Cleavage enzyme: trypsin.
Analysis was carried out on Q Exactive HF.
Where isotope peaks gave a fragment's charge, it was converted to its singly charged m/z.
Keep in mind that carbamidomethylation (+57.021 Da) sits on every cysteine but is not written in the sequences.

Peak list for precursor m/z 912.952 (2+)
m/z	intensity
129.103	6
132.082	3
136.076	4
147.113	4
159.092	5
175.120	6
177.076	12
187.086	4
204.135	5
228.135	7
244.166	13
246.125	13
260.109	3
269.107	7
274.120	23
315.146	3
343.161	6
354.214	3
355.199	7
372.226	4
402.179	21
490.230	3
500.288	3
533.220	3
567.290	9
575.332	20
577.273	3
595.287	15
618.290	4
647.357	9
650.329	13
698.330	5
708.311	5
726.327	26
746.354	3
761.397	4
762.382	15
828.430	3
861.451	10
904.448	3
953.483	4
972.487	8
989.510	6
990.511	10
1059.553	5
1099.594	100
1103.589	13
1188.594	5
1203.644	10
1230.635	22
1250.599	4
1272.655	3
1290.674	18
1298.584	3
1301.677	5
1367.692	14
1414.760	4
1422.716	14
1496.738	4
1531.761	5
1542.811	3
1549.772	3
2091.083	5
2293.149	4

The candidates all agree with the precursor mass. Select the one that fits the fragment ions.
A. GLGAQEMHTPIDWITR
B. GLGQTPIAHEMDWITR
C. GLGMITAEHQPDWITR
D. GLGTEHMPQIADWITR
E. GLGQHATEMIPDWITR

D, i.e. GLGTEHMPQIADWITR.

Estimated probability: 0.99
Peak identities: 175.120 is y1 | 575.332 is y4 | 761.397 is y6 | 1099.594 is y9 | 1230.635 is y10 | 1367.692 is y11 | 1496.738 is y12 | 228.135 is b3 | 595.287 is b6 | 726.327 is b7 | 1250.599 is b12 | 372.226 is y3-NH3 | 577.273 is b6-H2O | 708.311 is b7-H2O | 567.290 is a6 | 698.330 is a7 | 904.448 is p-NH3 2+ | 269.107 is int(HM) | 159.092 is imm. W